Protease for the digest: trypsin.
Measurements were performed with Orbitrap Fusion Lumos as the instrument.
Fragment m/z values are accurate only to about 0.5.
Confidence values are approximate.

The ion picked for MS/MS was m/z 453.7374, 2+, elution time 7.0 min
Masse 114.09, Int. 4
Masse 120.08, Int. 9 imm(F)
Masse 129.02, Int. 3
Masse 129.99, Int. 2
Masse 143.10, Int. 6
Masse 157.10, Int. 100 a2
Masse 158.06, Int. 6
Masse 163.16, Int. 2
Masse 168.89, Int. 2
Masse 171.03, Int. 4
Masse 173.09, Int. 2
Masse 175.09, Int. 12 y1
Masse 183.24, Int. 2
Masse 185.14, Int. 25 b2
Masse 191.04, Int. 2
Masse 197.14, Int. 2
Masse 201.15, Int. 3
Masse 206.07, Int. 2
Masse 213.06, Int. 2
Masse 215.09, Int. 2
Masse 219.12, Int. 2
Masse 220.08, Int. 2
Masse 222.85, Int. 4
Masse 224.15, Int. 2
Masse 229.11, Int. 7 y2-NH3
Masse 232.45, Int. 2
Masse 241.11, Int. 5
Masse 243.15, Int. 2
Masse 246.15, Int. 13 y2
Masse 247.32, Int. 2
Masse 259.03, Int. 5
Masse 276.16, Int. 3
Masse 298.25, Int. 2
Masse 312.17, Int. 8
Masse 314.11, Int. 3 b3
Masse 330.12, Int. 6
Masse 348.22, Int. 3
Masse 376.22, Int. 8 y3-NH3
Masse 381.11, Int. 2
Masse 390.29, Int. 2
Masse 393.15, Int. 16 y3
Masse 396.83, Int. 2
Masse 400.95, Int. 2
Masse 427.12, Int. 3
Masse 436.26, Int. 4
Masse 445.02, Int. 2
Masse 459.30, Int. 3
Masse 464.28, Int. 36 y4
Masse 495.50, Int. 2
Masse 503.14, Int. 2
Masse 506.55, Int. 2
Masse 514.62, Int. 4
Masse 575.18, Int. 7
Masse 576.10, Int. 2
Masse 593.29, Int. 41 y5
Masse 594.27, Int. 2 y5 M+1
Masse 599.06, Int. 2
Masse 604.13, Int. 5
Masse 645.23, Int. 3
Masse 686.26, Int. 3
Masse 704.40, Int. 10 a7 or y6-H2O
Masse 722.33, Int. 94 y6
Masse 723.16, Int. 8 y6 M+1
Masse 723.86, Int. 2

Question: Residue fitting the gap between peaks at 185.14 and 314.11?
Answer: The spacing of 128.97 matches glutamate (E), whose residue mass is 129.04.

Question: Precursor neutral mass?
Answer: In daltons, 905.460, from (m/z − 1.00728) × 2.

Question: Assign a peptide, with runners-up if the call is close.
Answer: AIEEAFAR
Est. probability: 99%